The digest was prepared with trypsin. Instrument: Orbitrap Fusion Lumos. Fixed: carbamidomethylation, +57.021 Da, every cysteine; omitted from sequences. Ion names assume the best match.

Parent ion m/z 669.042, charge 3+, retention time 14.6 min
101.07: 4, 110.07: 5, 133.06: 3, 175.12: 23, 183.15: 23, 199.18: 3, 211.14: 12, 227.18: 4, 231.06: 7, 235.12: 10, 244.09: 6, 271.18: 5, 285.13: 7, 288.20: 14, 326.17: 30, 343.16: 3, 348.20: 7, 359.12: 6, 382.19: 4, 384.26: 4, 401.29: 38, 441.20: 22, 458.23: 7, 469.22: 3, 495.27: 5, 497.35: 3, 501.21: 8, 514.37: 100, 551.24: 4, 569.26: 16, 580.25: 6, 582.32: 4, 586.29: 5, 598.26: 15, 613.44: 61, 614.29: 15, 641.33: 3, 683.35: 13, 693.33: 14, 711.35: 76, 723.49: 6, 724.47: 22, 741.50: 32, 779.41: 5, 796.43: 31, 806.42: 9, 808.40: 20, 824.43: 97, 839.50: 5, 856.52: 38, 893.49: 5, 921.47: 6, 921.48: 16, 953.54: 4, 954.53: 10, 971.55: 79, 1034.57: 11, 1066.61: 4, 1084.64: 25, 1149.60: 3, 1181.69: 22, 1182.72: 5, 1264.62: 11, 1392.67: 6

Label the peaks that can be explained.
{"514.37": "y4", "824.43": "b7", "971.55": "y8", "711.35": "b6", "613.44": "y5", "856.52": "y7", "401.29": "y3", "741.50": "y6", "796.43": "a7", "326.17": "internal PLD", "1084.64": "y9", "183.15": "a2", "175.12": "y1", "724.47": "y6-17", "441.20": "internal PLDD", "1181.69": "y10", "921.48": "b8", "569.26": "internal PLDDQ", "598.26": "internal PHFSE", "693.33": "b6-18", "288.20": "y2", "683.35": "a6", "211.14": "b2", "1264.62": "b11", "1034.57": "b9", "235.12": "internal PH", "954.53": "y8-17", "806.42": "b7-18", "501.21": "internal HFSE", "285.13": "internal HF", "348.20": "b3", "231.06": "internal DD", "1392.67": "b12", "244.09": "internal DQ", "359.12": "internal DDQ", "271.18": "y2-17", "893.49": "a8", "839.50": "y7-17", "110.07": "immonium H", "495.27": "b4", "227.18": "internal IL", "384.26": "y3-17", "953.54": "y8-18", "382.19": "internal PHF", "101.07": "immonium Q", "469.22": "internal PHFS", "1149.60": "b10", "199.18": "internal IL-28", "343.16": "internal DQV", "497.35": "y4-17"}

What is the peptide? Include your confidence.
IPHFSELPLDDQVILLR
How sure: 0.99